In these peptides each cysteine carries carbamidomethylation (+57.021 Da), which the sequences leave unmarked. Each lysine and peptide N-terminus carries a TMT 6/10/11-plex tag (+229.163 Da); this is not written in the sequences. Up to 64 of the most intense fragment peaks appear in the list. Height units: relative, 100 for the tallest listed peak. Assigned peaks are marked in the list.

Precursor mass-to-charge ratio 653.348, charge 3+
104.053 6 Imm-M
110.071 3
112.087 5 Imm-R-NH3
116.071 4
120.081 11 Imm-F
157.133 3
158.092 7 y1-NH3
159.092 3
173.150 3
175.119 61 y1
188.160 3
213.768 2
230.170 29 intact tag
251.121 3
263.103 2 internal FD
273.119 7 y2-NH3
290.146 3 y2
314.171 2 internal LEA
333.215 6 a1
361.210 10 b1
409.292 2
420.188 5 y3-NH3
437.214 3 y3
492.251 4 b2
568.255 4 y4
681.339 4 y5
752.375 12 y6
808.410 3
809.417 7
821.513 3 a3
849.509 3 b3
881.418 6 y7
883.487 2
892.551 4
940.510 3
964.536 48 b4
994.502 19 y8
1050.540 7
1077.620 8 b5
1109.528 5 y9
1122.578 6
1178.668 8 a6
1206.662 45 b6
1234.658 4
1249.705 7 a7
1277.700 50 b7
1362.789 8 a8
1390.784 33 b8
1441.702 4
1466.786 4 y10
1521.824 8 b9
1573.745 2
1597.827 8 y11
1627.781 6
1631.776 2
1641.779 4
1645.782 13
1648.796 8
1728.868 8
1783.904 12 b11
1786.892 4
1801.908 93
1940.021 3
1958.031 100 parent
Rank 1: MMKDLEALMFDR
Est. probability: 0.99
Elemental formula: C80[13C]8H146N18[15N]2O23S3
Intensity explained: 73%
Backbone bonds with an ion: 11 of 11
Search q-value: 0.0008
Measured neutral mass: 1957.022 Da
Stretches of unproven order: none

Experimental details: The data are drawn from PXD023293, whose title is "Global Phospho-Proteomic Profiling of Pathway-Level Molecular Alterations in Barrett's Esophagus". The sample material stems from Homo sapiens. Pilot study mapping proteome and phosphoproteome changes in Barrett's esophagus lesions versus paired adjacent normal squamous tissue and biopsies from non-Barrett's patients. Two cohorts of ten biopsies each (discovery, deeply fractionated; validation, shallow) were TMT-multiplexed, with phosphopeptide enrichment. Recorded for this sample: material: esophageal biopsy; multiplexed: Barrett's esophagus, paired adjacent normal and non-Barrett's control biopsies. Protease used: trypsin. The mass spectrometer used for acquisition was Q Exactive HF-X. Charge deconvolution was applied to those fragments whose charge was readable.